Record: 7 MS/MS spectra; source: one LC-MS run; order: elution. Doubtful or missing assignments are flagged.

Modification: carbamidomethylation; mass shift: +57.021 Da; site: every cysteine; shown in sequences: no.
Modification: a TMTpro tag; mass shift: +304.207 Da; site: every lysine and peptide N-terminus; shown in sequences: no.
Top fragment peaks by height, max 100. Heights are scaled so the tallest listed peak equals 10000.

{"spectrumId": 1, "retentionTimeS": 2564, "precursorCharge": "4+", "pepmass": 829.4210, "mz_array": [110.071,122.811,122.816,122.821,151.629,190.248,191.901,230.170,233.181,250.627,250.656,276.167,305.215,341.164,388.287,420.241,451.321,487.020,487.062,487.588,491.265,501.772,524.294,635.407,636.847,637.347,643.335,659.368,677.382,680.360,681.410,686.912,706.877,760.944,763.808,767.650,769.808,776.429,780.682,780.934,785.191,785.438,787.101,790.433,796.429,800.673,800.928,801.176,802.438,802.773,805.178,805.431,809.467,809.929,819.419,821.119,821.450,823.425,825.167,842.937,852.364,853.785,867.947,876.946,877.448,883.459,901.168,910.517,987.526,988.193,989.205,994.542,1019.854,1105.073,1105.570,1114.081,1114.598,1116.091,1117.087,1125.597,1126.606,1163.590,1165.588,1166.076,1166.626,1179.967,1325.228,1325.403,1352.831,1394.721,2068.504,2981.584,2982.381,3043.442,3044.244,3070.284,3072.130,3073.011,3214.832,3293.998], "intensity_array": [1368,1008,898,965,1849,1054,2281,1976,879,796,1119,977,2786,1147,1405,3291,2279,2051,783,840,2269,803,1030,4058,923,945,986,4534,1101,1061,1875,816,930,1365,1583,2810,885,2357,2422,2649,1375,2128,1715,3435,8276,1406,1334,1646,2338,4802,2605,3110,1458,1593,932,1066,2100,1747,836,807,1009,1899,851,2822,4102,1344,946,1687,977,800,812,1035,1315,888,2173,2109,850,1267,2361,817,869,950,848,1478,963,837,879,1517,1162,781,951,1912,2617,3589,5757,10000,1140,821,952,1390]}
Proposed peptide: NLGS(+79.97)PPKS(+79.97)PTHASPQHTQTEK - 65%; else NLGSPPKS(+79.97)PTHAS(+79.97)PQHTQTEK - 15%; else anything else - 20%
Too few site-determining ions to place the modification firmly.
What each peak is, assuming the first: 451.321 y1, 681.410 y3, 809.467 y4, 910.517 y5, 524.294 y6(2+), 636.847 y8(2+), 680.360 y9(2+), 883.459 y13(2+), 853.785 y17(3+), 706.877 y10-H2O(2+), 825.167 parent-NH3(4+), 1105.570 parent(3+), 110.071 Imm-H, 305.215 whole tag, 637.347 y8(2+) iso1

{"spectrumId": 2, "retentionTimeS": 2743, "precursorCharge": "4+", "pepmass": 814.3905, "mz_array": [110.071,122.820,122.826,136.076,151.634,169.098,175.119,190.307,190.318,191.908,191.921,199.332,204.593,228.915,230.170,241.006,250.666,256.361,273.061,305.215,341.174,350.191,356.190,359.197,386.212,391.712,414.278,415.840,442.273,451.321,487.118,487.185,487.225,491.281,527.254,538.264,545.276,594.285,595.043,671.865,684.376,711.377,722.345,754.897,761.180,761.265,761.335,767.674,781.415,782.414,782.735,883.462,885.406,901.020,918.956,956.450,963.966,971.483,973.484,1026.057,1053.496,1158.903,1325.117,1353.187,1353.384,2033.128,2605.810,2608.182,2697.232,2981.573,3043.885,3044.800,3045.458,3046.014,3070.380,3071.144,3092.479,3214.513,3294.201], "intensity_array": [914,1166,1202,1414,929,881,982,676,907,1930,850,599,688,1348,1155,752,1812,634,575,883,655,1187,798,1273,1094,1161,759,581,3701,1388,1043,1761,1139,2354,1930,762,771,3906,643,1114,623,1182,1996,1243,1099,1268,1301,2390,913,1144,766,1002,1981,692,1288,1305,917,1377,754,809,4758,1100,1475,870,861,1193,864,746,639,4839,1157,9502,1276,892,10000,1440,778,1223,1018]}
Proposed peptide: HPGDAPVLNHPS(+79.97)PPGSQEPAYQGSTSSR - 85%; else anything else - 15%
Modified residues: phosphorylation on S12
Chemical formula: C130[13C]7H210N39[15N]2O49P
Monoisotopic mass: 3253.5114 Da
Cleavages seen: 10 of 27
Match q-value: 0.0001
What each peak is: 175.119 y1, 594.285 y6, 722.345 y7, 885.406 y8, 956.450 y9, 1053.496 y10, 527.254 y10(2+), 442.273 b1, 711.377 b4, 356.190 b4(2+), 782.414 b5, 391.712 b5(2+), 671.865 b10(2+), 754.897 b12-H3PO4(2+), 963.966 b16-H2O(2+), 414.278 a1, 110.071 Imm-H, 136.076 Imm-Y, 305.215 whole tag

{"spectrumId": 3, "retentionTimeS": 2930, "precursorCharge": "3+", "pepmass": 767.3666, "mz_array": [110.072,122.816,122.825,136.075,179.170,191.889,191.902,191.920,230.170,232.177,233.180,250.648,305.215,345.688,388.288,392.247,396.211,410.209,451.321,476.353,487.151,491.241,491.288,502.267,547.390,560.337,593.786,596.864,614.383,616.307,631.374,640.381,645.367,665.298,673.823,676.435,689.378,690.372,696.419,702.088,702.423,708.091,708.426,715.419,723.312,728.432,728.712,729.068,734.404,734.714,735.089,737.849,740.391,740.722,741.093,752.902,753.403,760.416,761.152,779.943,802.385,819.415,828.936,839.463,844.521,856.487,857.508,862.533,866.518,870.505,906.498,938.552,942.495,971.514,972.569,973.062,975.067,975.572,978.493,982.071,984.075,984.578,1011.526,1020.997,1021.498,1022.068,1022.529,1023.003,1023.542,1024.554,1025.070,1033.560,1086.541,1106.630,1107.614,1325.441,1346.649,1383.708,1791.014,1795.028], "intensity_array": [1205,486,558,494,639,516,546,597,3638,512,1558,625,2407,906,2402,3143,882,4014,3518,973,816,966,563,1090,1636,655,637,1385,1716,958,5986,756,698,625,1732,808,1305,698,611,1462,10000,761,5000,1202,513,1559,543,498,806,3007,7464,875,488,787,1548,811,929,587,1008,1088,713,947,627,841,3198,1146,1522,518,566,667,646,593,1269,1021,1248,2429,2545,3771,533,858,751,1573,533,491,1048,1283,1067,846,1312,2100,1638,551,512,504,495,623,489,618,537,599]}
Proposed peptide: RCS(+79.97)EPSIDDQNYK - 99%
Modified residues: phosphorylation on S3
Chemical formula: C81[13C]14H153N22[15N]4O35PS
Monoisotopic mass: 2299.0801 Da
Cleavages seen: 7 of 12
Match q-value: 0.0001
What each peak is: 451.321 y1, 614.383 y2, 728.432 y3, 856.487 y4, 971.514 y5, 1086.541 y6, 1383.708 y9, 665.298 b8(2+), 839.463 y4-NH3, 690.372 b3-H3PO4, 345.688 b3-H3PO4(2+), 819.415 b4-H3PO4, 410.209 b4-H3PO4(2+), 616.307 b8-H3PO4(2+), 1346.649 b9-H3PO4, 673.823 b9-H3PO4(2+), 737.849 b10-H3PO4(2+), 734.714 parent-H3PO4(3+), 136.075 Imm-Y, 305.215 whole tag

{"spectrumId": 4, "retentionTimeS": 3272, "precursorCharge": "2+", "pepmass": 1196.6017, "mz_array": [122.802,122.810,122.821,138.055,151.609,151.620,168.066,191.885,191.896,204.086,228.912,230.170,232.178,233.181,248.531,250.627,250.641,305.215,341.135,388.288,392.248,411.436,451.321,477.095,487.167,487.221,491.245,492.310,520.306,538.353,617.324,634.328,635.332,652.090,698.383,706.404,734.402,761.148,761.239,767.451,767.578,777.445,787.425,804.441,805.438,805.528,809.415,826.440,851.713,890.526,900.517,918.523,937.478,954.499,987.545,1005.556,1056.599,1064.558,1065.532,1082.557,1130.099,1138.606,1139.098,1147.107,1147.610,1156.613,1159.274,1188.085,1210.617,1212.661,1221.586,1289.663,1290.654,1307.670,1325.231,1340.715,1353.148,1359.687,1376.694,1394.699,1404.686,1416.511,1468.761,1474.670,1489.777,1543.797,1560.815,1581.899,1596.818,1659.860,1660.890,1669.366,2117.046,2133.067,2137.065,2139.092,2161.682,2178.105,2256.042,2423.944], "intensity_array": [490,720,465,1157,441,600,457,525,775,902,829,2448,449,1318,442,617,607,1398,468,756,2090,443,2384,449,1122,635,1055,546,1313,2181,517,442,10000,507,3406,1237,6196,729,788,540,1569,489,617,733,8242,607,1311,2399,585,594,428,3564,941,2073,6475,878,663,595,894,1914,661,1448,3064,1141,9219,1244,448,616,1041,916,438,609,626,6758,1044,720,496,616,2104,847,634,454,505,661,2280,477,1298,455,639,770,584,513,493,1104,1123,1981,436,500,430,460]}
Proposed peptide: SQDVAIS(+79.97)PQQQQCSK - 99%
Modified residues: phosphorylation on S7
Chemical formula: C84[13C]14H165N24[15N]4O36PS
Monoisotopic mass: 2391.1751 Da
Cleavages seen: 14 of 14
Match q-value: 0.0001
What each peak is: 451.321 y1, 538.353 y2, 698.383 y3, 826.440 y4, 954.499 y5, 1082.557 y6, 1210.617 y7, 1307.670 y8, 1474.670 y9, 392.248 b1, 520.306 b2, 635.332 b3, 734.402 b4, 805.438 b5, 918.523 b6, 809.415 y4-NH3, 937.478 y5-NH3, 1064.558 y6-H2O, 1065.532 y6-NH3, 1289.663 y8-H2O, 1290.654 y8-NH3, 1376.694 y9-H3PO4, 1489.777 y10-H3PO4, 1560.815 y11-H3PO4, 617.324 b3-H2O, 787.425 b5-H2O, 900.517 b6-H2O, 987.545 b7-H3PO4, 1212.661 b9-H3PO4, 1340.715 b10-H3PO4, 1468.761 b11-H3PO4, 1596.818 b12-H3PO4, 492.310 a2, 706.404 a4, 777.445 a5, 890.526 a6, 1147.610 parent-H3PO4(2+), 1188.085 parent-NH3(2+), 305.215 whole tag

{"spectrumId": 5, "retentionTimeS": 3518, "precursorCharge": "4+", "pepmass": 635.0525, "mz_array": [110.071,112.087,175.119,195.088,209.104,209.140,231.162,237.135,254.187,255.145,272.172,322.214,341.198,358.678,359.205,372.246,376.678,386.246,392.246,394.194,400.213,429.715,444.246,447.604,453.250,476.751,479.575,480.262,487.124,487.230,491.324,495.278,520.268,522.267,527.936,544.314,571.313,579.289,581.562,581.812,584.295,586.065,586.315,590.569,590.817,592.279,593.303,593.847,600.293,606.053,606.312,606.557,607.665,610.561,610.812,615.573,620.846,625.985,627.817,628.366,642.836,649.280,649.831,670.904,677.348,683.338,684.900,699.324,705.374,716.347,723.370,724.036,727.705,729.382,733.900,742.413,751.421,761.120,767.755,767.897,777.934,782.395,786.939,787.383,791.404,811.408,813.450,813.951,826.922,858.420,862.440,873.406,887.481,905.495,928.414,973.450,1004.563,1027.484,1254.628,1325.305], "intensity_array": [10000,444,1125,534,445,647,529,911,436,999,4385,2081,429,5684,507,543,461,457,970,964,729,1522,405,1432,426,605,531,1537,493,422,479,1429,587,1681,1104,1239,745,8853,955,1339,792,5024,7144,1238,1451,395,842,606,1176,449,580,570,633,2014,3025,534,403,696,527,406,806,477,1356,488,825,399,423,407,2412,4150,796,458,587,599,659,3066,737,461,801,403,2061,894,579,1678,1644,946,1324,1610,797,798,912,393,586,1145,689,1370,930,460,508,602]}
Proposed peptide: RIS(+79.97)QTSQVS(+79.97)IDAAHGYSPR - 95%
Modified residues: phosphorylation on S3 and phosphorylation on S9
Chemical formula: C95[13C]7H168N30[15N]2O39P2
Monoisotopic mass: 2536.1797 Da
Cleavages seen: 12 of 18
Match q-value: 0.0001
What each peak is: 175.119 y1, 272.172 y2, 359.205 y3, 522.267 y4, 579.289 y5, 716.347 y6, 358.678 y6(2+), 787.383 y7, 394.194 y7(2+), 858.420 y8, 429.715 y8(2+), 973.450 y9, 487.230 y9(2+), 231.162 b1(2+), 593.303 b7(2+), 642.836 b8(2+), 255.145 y2-NH3, 699.324 y6-NH3, 1254.628 y12-H3PO4, 627.817 y12-H3PO4(2+), 322.214 b3-H3PO4(2+), 386.246 b4-H3PO4(2+), 476.751 b5-H2O(2+), 520.268 b6-H2O(2+), 544.314 b7-H3PO4(2+), 584.295 b7-H2O(2+), 593.847 b8-H3PO4(2+), 677.348 b9-H3PO4(2+), 791.404 b11-H3PO4(2+), 826.922 b12-H3PO4(2+), 862.440 b13-H3PO4(2+), 610.561 parent-H3PO4(4+), 195.088 int HG, 209.104 int AH, 110.071 Imm-H, 112.087 Imm-R-NH3, 610.812 parent-H3PO4(4+) iso1

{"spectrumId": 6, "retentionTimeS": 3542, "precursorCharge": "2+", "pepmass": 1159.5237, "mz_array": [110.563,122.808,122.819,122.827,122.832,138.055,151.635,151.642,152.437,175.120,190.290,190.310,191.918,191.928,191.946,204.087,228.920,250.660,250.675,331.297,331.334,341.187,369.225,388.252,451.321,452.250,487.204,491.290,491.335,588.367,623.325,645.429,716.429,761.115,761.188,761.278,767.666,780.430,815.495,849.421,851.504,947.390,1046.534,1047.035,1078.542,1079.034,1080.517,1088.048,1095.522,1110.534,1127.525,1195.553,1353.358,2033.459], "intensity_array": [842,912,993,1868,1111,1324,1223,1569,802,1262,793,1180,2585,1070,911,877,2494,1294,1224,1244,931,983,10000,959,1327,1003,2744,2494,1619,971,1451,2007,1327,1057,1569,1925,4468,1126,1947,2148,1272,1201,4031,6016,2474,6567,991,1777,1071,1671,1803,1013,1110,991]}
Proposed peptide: M(+15.99)SLQVM(+15.99)DTEPEGQS(+79.97)PPR - 90%
Modified residues: oxidation on M1, oxidation on M6 and phosphorylation on S14
Chemical formula: C86[13C]7H154N23[15N]2O37PS2
Monoisotopic mass: 2317.0292 Da
Cleavages seen: 5 of 16
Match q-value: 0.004
What each peak is: 175.120 y1, 369.225 y3, 947.390 y8, 452.250 b1, 780.430 b4, 623.325 y6-H3PO4, 849.421 y8-H3PO4, 588.367 b3-CH4SO, 716.429 b4-CH4SO, 815.495 b5-CH4SO, 1110.534 parent-H3PO4(2+), 1127.525 parent-CH4SO(2+)

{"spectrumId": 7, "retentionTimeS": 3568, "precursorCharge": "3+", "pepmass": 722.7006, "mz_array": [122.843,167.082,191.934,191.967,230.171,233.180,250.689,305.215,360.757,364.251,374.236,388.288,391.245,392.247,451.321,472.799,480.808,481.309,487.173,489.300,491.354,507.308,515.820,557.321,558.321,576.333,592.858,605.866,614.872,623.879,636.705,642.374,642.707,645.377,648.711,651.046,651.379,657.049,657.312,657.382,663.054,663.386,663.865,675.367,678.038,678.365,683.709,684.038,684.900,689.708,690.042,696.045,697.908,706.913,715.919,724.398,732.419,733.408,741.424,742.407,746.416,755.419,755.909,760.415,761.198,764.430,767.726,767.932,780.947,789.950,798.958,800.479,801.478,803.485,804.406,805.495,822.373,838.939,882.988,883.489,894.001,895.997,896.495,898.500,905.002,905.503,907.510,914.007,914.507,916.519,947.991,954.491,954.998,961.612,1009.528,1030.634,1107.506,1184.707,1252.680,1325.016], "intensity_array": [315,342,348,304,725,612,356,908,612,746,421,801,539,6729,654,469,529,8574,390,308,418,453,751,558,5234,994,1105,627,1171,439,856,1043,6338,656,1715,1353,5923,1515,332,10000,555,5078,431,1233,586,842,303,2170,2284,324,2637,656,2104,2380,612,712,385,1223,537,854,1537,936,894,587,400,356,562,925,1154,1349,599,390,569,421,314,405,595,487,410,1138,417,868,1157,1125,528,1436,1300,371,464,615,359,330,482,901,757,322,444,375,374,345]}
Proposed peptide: SPS(+79.97)PSPTS(+79.97)PGSLRK - 90%; else SPSPS(+79.97)PTS(+79.97)PGSLRK - 5%
Too few site-determining ions to place the modification firmly.
Modified residues: phosphorylation on S3 and phosphorylation on S8
Chemical formula: C75[13C]14H152N20[15N]4O33P2
Monoisotopic mass: 2165.0780 Da
Cleavages seen: 7 of 13
What each peak is, assuming the first: 451.321 y1, 360.757 y3(2+), 961.612 y6, 481.309 y6(2+), 663.865 y9(2+), 755.909 y11(2+), 392.247 b1, 489.300 b2, 472.799 y6-NH3(2+), 1030.634 y7-H3PO4, 515.820 y7-H3PO4(2+), 614.872 y9-H3PO4(2+), 706.913 y11-H3PO4(2+), 838.939 y13-H3PO4(2+), 558.321 b3-H3PO4, 742.407 b5-H3PO4, 822.373 b5-H2O, 1107.506 b8-H3PO4, 364.251 a1, 690.042 parent-H3PO4(3+), 305.215 whole tag

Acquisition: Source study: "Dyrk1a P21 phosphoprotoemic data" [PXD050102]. Species: Mus musculus. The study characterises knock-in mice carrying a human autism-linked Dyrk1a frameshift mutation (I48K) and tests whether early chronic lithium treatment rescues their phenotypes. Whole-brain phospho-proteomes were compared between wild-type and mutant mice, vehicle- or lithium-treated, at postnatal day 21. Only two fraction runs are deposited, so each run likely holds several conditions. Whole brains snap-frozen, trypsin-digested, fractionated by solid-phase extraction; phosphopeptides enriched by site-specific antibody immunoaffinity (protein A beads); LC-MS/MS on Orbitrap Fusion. Conditions of this sample: material: whole brain; time: postnatal day 21; extract: phosphopeptide immunoaffinity enrichment. For digestion, trypsin was used. Fragmentation: HCD; instrument: Orbitrap Fusion.